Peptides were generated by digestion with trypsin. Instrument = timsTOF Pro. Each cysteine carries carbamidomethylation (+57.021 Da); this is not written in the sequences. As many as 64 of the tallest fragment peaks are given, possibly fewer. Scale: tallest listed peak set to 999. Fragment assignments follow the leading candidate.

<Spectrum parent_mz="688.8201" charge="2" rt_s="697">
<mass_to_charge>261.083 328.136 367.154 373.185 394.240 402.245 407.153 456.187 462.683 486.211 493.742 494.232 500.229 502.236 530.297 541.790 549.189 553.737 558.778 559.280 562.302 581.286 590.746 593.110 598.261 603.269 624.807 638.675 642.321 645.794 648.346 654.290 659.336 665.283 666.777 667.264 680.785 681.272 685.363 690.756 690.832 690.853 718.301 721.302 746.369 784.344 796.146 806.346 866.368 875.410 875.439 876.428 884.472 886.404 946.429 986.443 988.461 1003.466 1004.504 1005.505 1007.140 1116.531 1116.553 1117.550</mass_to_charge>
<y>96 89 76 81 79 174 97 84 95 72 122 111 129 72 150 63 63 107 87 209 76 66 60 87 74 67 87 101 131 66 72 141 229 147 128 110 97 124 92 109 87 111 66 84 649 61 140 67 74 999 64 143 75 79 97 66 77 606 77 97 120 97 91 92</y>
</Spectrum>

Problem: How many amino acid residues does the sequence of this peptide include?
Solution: Peptide length = 11 residues.

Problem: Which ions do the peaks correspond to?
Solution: 402.245 y3 +QVR, 530.297 y4 +Q, 659.336 y5 +E, 746.369 y6 +S, 875.410 y7 +E, 1003.466 y8 +Q, 1116.553 y9 +I, 558.778 y9 2+, 261.083 b2 +EM, 718.301 b6, 642.321 y5-NH3, 986.443 y8-NH3, 373.185 int MIQ, 1117.550 y9 M+1

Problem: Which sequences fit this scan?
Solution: EMIQESEQQVR
How sure: 99%
Other contenders: none found

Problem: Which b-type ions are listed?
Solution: b2 and b6.

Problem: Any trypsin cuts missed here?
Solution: No.

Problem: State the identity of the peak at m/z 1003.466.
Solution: The identity of the m/z 1003.466 peak is y8: the last 8 residues (QESEQQVR), charge 1+.